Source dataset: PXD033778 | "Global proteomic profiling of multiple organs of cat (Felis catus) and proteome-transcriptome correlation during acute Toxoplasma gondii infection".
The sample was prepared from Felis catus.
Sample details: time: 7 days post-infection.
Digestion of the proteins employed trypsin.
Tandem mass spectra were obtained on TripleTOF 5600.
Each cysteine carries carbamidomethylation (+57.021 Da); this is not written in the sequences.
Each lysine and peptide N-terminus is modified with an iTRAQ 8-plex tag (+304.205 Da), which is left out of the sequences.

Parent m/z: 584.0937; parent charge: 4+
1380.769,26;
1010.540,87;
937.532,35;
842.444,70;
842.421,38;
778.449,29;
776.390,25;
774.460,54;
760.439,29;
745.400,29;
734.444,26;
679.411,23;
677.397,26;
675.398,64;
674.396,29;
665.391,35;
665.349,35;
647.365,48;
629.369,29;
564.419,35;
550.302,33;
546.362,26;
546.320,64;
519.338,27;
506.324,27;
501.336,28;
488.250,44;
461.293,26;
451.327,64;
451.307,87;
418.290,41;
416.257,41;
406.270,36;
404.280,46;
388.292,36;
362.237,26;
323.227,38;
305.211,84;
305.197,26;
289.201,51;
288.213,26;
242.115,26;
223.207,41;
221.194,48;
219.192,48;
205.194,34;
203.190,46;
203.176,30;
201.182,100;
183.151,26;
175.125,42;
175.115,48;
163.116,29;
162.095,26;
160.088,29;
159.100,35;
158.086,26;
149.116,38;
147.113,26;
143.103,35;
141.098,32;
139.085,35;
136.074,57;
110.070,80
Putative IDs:
#1 TASTLLKPAPSGLPSER	90%
Modified residues: only the fixed ones
Chemical formula: C89[13C]14H177N27[15N]2O31
Theoretical neutral mass: 2332.3576 Da
Precursor mass error: -5.1 ppm
Intensity explained: 18%
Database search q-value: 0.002
Protein's organism: Felis catus
Observed mass: 2332.346 Da
Peak annotations: 488.250 [y4+], 842.444 [y8+], 1010.540 [y10+], 778.449 [b5+], 546.320 [b3-H2O+], 647.365 [b4-H2O+], 760.439 [b5-H2O+], 305.211 [intact tag]